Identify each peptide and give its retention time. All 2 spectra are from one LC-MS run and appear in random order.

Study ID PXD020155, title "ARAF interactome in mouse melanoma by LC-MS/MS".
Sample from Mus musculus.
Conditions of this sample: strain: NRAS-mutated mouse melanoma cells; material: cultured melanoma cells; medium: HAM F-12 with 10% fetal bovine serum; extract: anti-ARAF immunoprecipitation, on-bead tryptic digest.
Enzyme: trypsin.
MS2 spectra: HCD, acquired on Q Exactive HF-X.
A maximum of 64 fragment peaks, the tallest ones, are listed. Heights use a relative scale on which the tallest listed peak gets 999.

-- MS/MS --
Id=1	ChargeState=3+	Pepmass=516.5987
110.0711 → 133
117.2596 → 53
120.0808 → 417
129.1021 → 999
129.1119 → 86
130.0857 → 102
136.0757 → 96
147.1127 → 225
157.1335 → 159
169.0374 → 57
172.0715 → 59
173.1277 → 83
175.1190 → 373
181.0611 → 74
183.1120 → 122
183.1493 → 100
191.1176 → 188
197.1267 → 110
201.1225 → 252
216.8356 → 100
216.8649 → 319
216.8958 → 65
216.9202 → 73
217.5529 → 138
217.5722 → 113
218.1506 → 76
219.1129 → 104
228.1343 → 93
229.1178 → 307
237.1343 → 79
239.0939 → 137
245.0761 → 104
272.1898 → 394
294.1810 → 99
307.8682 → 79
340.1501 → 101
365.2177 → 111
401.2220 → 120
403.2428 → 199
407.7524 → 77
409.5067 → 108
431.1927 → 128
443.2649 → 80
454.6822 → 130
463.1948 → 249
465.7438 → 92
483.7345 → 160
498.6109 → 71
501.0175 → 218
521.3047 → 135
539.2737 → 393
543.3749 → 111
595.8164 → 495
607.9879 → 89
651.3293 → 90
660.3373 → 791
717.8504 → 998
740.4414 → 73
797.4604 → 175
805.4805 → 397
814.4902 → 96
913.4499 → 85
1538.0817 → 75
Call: LDELFEQERNVR, secure
Peak assignments: 717.8504 y11++ | 660.3373 y10++ | 595.8164 y9++ | 120.0808 imm. F | 539.2737 y8++ | 175.1190 y1+ | 229.1178 b2+ | 201.1225 a2+ | 401.2220 y6++ | 340.1501 b3-H2O+ | 465.7438 y7++ | 651.3293 y10-H2O++ | 129.1119 imm. R | 913.4499 y7-NH3+
Recorded at 46.5 min

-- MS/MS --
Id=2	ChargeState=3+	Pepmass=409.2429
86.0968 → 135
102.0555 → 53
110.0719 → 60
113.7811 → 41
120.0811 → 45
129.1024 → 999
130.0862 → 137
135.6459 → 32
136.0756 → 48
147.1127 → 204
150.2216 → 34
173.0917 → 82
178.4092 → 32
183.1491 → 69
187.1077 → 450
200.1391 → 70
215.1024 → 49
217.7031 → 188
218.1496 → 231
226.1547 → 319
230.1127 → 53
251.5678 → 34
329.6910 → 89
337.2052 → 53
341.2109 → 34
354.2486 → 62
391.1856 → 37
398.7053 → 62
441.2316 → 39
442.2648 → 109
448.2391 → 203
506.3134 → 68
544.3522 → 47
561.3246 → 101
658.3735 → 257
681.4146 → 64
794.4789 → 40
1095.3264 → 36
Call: DVKPKPITEAK, secure
Peak assignments: 129.1024 y1-H2O+ | 187.1077 a2+ | 226.1547 internal KP | 658.3735 y6+ | 218.1496 y2+ | 147.1127 y1+ | 448.2391 y4+ | 130.0862 y1-NH3+ | 86.0968 imm. L/I | 442.2648 y8++ | 561.3246 y5+ | 329.6910 y6++ | 200.1391 y2-H2O+ | 506.3134 y9++ | 354.2486 internal KPK | 102.0555 imm. E | 215.1024 b2+ | 441.2316 internal PITE
Recorded at 21.5 min